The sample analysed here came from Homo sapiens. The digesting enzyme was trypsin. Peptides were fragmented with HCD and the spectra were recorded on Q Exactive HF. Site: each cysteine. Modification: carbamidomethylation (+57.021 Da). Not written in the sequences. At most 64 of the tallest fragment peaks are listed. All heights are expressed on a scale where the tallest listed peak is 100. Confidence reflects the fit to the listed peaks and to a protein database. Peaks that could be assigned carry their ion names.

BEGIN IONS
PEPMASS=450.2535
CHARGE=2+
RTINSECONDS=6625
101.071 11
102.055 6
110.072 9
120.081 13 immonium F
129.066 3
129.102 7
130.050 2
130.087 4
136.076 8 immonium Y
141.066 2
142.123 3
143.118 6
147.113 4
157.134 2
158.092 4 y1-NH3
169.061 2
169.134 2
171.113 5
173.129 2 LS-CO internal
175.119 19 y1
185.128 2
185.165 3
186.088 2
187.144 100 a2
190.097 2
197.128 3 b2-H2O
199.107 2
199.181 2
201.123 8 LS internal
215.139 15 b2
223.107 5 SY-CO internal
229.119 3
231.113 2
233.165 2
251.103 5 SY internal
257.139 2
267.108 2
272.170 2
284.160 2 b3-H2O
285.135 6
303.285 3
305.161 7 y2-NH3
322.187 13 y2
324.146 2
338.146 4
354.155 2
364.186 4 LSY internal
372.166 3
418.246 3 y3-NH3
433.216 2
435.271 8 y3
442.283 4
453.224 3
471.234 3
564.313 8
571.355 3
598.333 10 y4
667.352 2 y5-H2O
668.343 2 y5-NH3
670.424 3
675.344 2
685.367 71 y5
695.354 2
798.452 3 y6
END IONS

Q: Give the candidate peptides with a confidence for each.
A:
1. TLSYLFR (high)

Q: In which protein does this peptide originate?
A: NADH dehydrogenase [ubiquinone] iron-sulfur protein 8, mitochondrial (NDUFS8, O00217), residues 71 to 77.

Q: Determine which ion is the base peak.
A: You are looking at a2 at m/z 187.144, which corresponds to the first 2 residues (TL), charge 1+, minus CO.

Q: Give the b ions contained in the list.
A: b2.